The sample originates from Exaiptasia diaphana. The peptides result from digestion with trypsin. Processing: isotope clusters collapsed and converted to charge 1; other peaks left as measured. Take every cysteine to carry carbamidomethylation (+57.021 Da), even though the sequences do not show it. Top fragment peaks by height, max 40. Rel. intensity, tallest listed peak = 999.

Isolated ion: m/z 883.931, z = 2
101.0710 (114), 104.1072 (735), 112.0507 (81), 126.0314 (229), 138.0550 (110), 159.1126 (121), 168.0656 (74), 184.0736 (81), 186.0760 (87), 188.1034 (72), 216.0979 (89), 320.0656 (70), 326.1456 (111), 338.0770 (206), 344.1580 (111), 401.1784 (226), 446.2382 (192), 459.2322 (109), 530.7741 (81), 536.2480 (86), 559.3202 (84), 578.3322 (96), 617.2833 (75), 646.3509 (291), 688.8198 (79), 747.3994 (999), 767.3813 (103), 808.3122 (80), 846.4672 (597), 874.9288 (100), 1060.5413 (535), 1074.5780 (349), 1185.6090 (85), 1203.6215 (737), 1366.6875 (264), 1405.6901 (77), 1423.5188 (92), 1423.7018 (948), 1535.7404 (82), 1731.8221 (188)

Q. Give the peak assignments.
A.
y4 446.2382
y5 +L 559.3202
y6 +S 646.3509
y7 +T 747.3994
y8 +V 846.4672
y10 +DL 1074.5780
y11 +E 1203.6215
y12 +Y 1366.6875
y13 +G 1423.7018
b2 +NT 216.0979
b3 +Q 344.1580
b4 +G 401.1784
b7 +YED 808.3122
y11-H2O 1185.6090
y13-H2O 1405.6901
y14-H2O^2 767.3813
b3-H2O 326.1456
a2 188.1034
parent-H2O^2 874.9288
immonium Q 101.0710

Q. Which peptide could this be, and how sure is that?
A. NTQGYEDLVTSLNNAK
Probability correct: 99%

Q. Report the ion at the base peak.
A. The ion observed at m/z 747.3994 is y7. It represents the last 7 residues (TSLNNAK), charge 1+.